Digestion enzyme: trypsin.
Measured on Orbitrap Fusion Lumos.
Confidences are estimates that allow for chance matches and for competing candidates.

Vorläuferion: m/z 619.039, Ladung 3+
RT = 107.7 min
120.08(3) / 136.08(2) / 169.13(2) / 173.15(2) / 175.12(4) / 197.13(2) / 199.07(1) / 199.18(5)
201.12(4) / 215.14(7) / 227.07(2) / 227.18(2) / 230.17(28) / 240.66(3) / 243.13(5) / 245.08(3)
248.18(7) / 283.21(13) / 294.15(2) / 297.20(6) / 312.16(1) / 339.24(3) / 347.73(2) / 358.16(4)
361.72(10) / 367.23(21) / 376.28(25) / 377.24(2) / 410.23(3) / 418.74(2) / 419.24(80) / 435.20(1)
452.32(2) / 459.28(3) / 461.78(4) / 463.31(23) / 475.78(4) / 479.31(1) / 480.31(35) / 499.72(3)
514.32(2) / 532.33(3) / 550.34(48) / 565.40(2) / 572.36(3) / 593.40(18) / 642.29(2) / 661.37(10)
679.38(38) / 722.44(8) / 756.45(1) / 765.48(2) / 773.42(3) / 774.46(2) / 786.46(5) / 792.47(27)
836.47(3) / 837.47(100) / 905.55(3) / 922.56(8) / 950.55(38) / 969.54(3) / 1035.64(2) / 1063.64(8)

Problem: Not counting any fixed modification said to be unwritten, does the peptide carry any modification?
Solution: Yes, record a TMT 6/10/11-plex tag on the N-terminus and a TMT 6/10/11-plex tag on K12.

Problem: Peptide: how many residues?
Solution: 12 residues long.

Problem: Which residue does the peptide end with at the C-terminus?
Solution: K, lysine.

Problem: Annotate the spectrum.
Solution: 376.28: y1 +K(tmt); 463.31: y2 +S; 550.34: y3 +S; 679.38: y4 +E; 792.47: y5 +I; 905.55: y6 +I; 367.23: b1 +(tmt)-H; 480.31: b2 +L; 240.66: b2++; 593.40: b3 +I; 297.20: b3++; 722.44: b4 +E; 361.72: b4++; 837.47: b5 +D; 419.24: b5++; 950.55: b6 +L; 475.78: b6++; 1063.64: b7 +I; 532.33: y3-H2O; 661.37: y4-H2O; 774.46: y5-H2O; 410.23: b5-H2O++; 339.24: a1; 452.32: a2; 565.40: a3; 922.56: a6; 1035.64: a7; 199.18: int(LI-CO); 215.14: int(IE-CO); 227.07: int(ED-H2O); 227.18: int(LI); 243.13: int(IE); 245.08: int(ED); 358.16: int(IED); 230.17: cleaved tag

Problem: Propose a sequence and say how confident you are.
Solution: (tmt)-HLIEDLIIESSK(tmt)
ID confidence: secure
Looks chimeric with: (tmt)-TGAIVDVPVGEELLGR, 3+, precursor 618.69. Ions: 175.12: y1; 459.28: b3; 572.36: b4; 773.42: y7; 786.46: b6; 969.54: y9